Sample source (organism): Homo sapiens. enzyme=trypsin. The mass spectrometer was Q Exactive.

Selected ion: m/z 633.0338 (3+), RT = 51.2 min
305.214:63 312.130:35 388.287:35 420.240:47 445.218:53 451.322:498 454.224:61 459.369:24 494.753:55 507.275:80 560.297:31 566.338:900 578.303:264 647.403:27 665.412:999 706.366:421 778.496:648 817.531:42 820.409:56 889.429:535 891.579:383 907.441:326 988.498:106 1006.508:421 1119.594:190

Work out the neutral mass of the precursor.
The calculation (m/z − 1.00728) × 3 returns 1896.080 Da.

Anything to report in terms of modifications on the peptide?
Yes. Reportable: a TMTpro tag on the N-terminus and a TMTpro tag on K12.

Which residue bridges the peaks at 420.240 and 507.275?
The gap equals 87.035 and corresponds to serine (S), which has a residue mass of 87.032.

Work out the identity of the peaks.
305.214 (intact tag) | 420.240 (b1) | 451.322 (y1) | 507.275 (b2) | 560.297 (b3-H2O) | 566.338 (y2) | 578.303 (b3) | 647.403 (y3-H2O) | 665.412 (y3) | 706.366 (b4) | 778.496 (y4) | 820.409 (b5) | 889.429 (b6-H2O) | 891.579 (y5) | 907.441 (b6) | 988.498 (b7-H2O) | 1006.508 (b7) | 1119.594 (b8)

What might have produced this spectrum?
[TMTpro]-DSAQNSVIIVDK[TMTpro]
Confidence: 99%

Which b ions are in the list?
b1, b2, b3, b4, b5, b6, b7 and b8.

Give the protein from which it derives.
Transferrin receptor protein 1 (TFRC, P02786), residues 194 to 205.

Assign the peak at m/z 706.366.
The peak at m/z 706.366 is b4: the first 4 residues (DSAQ), charge 1+.

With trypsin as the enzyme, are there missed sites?
No missed cleavages.